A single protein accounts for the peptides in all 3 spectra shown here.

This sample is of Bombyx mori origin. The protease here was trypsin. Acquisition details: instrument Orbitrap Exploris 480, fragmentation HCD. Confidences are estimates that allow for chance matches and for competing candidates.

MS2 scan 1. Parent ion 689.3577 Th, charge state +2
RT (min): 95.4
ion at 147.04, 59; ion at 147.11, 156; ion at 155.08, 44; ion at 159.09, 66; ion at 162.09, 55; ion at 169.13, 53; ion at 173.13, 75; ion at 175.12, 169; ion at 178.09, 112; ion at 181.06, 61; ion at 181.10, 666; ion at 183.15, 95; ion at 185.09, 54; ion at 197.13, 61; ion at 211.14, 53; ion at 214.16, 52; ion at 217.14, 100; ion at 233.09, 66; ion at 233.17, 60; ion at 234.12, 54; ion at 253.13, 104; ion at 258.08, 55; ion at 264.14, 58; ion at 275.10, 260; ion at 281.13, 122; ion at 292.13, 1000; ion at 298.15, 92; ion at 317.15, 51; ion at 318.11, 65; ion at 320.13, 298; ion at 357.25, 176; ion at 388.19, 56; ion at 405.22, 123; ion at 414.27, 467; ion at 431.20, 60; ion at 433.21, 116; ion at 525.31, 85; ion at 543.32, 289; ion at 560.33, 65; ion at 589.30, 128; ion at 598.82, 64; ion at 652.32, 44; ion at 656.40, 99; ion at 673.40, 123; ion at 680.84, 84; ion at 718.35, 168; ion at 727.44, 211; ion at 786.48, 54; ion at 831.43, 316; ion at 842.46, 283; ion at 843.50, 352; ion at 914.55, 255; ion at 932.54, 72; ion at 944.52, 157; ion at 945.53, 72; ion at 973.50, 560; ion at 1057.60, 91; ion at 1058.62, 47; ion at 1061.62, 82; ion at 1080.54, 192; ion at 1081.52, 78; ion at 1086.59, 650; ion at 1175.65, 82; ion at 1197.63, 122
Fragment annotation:
147.11,y(1)
155.08,int(GP)
183.15,int(PL-CO)
211.14,int(PL)
264.14,a(2)
275.10,b(2)-NH3
292.13,b(2)
318.11,int(MDA)
357.25,y(3)
388.19,b(3)-NH3
405.22,b(3)
414.27,y(4)
431.20,int(IMDA)
525.31,y(5)-H2O
543.32,y(5)
656.40,y(6)
727.44,y(7)
842.46,y(8)
973.50,y(9)
1086.59,y(10)
1197.63,y(11)-NH3
Best match: YQIMDAIEGPLK
Confidence: 0.99

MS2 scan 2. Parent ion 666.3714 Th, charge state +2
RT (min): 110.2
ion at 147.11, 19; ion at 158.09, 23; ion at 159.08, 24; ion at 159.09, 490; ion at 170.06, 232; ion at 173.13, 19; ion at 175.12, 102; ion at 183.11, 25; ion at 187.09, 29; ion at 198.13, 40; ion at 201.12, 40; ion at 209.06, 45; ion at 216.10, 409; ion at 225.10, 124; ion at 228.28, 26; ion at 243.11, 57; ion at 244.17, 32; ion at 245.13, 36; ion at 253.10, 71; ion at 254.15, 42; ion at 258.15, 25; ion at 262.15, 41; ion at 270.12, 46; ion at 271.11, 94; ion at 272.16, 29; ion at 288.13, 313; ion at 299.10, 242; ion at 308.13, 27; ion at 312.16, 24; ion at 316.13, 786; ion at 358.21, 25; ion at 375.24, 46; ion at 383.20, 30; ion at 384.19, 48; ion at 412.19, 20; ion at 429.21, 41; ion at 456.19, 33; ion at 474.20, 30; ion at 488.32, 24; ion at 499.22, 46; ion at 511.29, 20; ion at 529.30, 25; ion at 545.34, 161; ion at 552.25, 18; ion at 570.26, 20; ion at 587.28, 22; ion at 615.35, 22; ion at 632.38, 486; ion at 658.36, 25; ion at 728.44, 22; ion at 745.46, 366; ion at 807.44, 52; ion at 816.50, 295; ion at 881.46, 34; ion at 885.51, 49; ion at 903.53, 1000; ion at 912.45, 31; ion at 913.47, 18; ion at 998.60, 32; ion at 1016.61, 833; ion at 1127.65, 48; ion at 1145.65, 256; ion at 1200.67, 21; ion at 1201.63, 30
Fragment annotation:
158.09,y(1)-NH3
159.08,int(SA)
159.09,immonium W
173.13,int(IS-CO)
175.12,y(1)
183.11,int(IS-H2O)
201.12,int(IS)
245.13,y(2)-NH3
254.15,int(ISA-H2O)
258.15,int(ISG)
262.15,y(2)
272.16,int(ISA)
288.13,a(2)
316.13,b(2)
358.21,y(3)-NH3
375.24,y(3)
429.21,b(3)
488.32,y(4)
545.34,y(5)
587.28,b(5)
615.35,y(6)-NH3
632.38,y(6)
728.44,y(7)-NH3
745.46,y(7)
816.50,y(8)
885.51,y(9)-H2O
903.53,y(9)
998.60,y(10)-H2O
1016.61,y(10)
1127.65,y(11)-H2O
1145.65,y(11)
Best match: WEISAISGLLSR
Confidence: 0.99

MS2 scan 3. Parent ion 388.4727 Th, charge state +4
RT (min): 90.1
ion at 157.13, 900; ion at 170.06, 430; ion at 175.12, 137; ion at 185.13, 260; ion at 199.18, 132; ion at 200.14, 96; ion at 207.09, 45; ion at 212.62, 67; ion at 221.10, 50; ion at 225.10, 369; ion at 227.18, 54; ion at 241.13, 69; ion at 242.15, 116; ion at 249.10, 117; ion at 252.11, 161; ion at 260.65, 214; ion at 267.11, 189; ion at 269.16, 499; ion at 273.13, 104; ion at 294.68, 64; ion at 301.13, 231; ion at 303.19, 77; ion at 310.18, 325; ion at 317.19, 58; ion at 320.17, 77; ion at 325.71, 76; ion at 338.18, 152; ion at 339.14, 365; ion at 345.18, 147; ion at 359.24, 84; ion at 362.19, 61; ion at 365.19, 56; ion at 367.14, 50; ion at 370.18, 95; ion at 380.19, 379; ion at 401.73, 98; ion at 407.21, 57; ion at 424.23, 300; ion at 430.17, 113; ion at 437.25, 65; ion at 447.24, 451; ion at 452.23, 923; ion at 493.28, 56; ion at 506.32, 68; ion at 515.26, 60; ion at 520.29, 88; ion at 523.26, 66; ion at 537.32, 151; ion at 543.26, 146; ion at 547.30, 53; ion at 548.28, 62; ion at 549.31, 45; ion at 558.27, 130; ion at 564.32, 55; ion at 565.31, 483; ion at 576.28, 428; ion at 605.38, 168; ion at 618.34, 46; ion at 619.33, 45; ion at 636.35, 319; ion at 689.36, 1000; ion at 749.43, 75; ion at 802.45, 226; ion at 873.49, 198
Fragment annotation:
310.18,y(2)
320.17,b(3)-H2O
338.18,b(3)
339.14,int(SHN)
345.18,y(5)^2
362.19,int(LEH-H2O)
365.19,int(HNI)
380.19,int(LEH)
401.73,y(6)^2
424.23,a(4)
430.17,int(EHY)
437.25,y(7)^2
447.24,y(3)
452.23,b(4)
493.28,int(ILEH)
537.32,a(5)
543.26,int(LEHY)
547.30,b(5)-H2O
548.28,b(5)-NH3
558.27,y(4)-H2O
565.31,b(5)
576.28,y(4)
689.36,y(5)
749.43,b(7)
802.45,y(6)
873.49,y(7)
Best match: LSHNILAILEHYK
Confidence: 0.99

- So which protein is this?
  Apolipoprotein of lipid transfer particle-III (101743813, S0BC33).

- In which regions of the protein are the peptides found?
  LSHNILAILEHYK (39-51), WEISAISGLLSR (312-323), YQIMDAIEGPLK (389-400).

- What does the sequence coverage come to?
  37 of 456 residues, which is 8%.